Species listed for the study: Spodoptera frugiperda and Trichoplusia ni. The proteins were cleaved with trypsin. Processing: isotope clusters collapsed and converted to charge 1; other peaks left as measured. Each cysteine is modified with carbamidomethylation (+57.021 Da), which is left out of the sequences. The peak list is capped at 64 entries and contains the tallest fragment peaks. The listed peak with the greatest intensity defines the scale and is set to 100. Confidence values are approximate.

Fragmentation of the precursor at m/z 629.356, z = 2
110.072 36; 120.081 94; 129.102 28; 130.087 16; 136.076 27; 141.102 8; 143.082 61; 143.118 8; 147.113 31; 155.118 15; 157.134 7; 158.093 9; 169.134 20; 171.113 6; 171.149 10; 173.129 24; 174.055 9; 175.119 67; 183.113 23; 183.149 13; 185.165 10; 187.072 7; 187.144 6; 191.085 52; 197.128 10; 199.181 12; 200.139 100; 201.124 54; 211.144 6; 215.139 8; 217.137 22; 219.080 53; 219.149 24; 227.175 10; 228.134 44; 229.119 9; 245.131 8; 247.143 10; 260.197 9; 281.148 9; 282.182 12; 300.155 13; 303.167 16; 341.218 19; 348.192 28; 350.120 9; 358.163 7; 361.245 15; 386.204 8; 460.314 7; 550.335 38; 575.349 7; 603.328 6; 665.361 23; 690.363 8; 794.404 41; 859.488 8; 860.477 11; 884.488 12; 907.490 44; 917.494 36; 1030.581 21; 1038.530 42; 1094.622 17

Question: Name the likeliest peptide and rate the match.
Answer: NLLGGIDDVTLK, probability 99%

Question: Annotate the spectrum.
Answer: 147.113: y1+; 260.197: y2+; 361.245: y3+; 460.314: y4+; 690.363: y6+; 860.477: y8+; 917.494: y9+; 1030.581: y10+; 228.134: b2+; 341.218: b3+; 129.102: y1-H2O+; 130.087: y1-NH3+; 550.335: b6-H2O+; 665.361: b7-H2O+; 200.139: a2+

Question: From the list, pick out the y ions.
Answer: y1, y2, y3, y4, y6, y8, y9 and y10.

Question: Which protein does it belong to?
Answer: Eukaryotic translation initiation factor 3 subunit K (LOC118281570, A0A2H1VF90, Spodoptera frugiperda), residues 158 to 169.

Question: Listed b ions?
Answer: b2 and b3.